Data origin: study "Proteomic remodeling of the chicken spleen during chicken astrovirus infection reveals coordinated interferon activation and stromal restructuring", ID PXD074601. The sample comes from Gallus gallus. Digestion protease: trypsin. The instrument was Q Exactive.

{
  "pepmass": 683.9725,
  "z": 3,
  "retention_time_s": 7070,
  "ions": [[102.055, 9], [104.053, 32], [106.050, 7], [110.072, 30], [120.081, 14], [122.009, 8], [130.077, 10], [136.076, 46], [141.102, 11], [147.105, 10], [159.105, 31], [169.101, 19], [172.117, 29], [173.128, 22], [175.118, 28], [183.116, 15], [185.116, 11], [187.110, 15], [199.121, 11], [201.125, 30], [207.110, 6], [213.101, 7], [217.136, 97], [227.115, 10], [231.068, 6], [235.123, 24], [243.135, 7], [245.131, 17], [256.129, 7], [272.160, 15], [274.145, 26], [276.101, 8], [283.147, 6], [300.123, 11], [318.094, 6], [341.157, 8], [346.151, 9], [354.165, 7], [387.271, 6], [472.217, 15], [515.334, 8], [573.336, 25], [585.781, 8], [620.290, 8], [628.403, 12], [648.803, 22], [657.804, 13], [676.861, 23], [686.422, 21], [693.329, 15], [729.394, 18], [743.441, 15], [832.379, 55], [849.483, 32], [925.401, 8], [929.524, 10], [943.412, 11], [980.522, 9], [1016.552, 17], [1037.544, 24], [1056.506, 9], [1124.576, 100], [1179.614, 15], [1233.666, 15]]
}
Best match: HPHDIIDDINSGAIEC[Methylthio]PAS 90%
Formula: C85H132N24O31S2
Precursor mass error: +1.2 ppm
Matched intensity: 19%
Cleavages seen: 8 of 18
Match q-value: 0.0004
Taxon: Gallus gallus
Precursor neutral mass: 2048.896 Da
Order taken from the database: H1-P2, H3-D8, S11-G12, I14-C16, P17-A18
Identified fragments: 106.050 -> y1, 274.145 -> y3, 235.123 -> b2, 943.412 -> b8, 472.217 -> b8 2+, 1056.506 -> b9, 585.781 -> b10 2+, 657.804 -> b12 2+, 693.329 -> b13 2+, 256.129 -> y3-H2O, 354.165 -> b3-H2O, 925.401 -> b8-H2O, 620.290 -> b11-H2O 2+, 648.803 -> b12-H2O 2+, 102.055 -> immonium E, 110.072 -> immonium H